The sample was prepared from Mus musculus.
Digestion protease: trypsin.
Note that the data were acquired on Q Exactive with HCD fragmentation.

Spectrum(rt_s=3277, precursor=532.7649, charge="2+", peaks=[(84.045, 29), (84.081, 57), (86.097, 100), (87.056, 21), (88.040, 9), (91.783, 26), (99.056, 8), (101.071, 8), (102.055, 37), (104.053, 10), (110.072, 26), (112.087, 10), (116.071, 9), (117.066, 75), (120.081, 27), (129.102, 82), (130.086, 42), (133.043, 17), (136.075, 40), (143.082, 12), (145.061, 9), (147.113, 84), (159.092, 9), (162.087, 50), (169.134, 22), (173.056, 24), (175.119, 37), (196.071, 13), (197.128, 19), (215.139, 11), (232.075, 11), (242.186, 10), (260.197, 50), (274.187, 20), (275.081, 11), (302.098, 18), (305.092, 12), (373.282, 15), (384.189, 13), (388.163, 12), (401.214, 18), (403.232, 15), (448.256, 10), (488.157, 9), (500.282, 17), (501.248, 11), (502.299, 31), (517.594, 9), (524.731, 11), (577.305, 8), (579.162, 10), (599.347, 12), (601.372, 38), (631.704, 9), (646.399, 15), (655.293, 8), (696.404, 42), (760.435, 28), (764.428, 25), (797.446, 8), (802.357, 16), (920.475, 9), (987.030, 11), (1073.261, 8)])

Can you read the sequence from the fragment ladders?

Precursor at m/z 532.7649 and 2+, hence neutral mass 1063.515 Da.

Beginning at water plus a proton (19.018), read the y ions from the C-terminus:
y1 147.113: +128.095 = K
y2 260.197: +113.084 = L/I
y3 373.282: +113.085 = L/I
y5 646.399: +273.117 = perhaps C(+57.02) + L/I, or S + W (order unknown)
y6 760.435: +114.036 = N
y7 920.475: +160.040 = C(+57.02)
Last y ion to MH+: 144.05 = S with the terminal +57.02

b ladder, starting at 1.007 for a proton, read from the N-terminus:
b1 145.061: +144.054 = S with the terminal +57.02
b2 305.092: +160.031 = C(+57.02)
b4 579.162: +274.070 = perhaps C(+57.02) + N (order unknown)

Across the two ladders, b 579.162 to the complement of y 646.399: 160.03 = C(+57.02)
Across the two ladders, b 579.162 to the complement of y 373.282: 113.09 = L/I

The sequence assigned to this spectrum is [+57.0215]-SC[+57.0215]NC[+57.0215]LLLK, and its computed mass is 1063.515 Da. Telling L from I takes more than these masses.

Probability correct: 90%
Fragment ions: 86.097 = imm. L/I, 147.113 = y1, 129.102 = y1-H2O, 117.066 = a1, 84.081 = imm. K-NH3, 260.197 = y2, 130.086 = y1-NH3, 760.435 = y6, 87.056 = imm. N, 133.043 = imm. C(cam), 373.282 = y3, 646.399 = y5, 305.092 = b2, 388.163 = int. NC[+57.0215]L, 501.248 = int. NC[+57.0215]LL, 579.162 = b4, 242.186 = y2-H2O, 920.475 = y7, 145.061 = b1